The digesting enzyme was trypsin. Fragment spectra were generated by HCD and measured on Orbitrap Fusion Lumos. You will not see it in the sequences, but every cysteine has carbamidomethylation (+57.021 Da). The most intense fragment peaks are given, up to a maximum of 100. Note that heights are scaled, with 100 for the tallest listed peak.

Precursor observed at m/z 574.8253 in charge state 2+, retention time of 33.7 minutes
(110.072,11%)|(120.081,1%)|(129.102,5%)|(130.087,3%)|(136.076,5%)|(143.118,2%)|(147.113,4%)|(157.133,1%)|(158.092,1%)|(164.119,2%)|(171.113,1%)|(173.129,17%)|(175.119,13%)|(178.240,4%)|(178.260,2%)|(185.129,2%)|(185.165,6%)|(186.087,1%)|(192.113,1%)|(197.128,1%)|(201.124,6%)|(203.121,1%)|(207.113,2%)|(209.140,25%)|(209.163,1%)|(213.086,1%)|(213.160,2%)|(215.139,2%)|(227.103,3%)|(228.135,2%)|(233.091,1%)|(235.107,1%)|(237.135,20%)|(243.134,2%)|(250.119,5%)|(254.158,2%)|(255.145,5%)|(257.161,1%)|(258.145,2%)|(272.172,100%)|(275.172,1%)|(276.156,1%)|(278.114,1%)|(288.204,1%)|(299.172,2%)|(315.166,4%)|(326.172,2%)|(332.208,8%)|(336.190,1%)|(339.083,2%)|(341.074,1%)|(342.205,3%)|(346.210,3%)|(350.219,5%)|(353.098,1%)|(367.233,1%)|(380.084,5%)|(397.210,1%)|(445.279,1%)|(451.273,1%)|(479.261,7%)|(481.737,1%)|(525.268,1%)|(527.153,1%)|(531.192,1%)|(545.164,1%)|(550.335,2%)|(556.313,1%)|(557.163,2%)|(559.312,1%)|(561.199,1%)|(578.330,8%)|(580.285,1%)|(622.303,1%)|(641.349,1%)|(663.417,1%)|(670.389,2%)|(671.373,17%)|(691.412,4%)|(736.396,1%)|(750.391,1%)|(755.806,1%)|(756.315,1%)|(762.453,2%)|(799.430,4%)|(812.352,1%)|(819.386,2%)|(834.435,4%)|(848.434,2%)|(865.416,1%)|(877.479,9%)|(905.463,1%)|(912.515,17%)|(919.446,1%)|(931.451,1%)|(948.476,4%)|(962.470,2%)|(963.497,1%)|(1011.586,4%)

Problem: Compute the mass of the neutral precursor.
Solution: (m/z − 1.00728) × 2 = 1147.636 Da.

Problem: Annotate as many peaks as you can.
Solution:
175.12  y1 +R
272.17  y2 +P
670.39  y6
799.43  y7 +E
912.52  y8 +I
1011.59  y9 +V
237.14  b2 +HV
350.22  b3 +I
479.26  b4 +E
578.33  b5 +V
691.41  b6 +L
346.21  b6++
762.45  b7 +A
877.48  b8 +D
158.09  y1-NH3
255.15  y2-NH3
332.21  b3-H2O
209.14  a2
550.34  a5
663.42  a6
157.13  internal LA-CO
185.13  internal LA
185.17  internal VI-CO
213.09  internal DP
213.16  internal VI
215.14  internal IE-CO
243.13  internal IE
342.21  internal VIE
397.21  internal LADP
110.07  immonium H

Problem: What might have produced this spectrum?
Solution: HVIEVLADPR - firm, 99%

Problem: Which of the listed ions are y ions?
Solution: y1, y2, y6, y7, y8 and y9.

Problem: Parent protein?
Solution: Cysteine-rich domain-containing protein (Moth_1195, Q2RJ80), residues 121 to 130.

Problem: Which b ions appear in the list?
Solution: b2, b3, b4, b5, b6, b7 and b8.

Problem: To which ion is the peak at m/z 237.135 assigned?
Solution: m/z 237.135: b2, the first 2 residues (HV), charge 1+.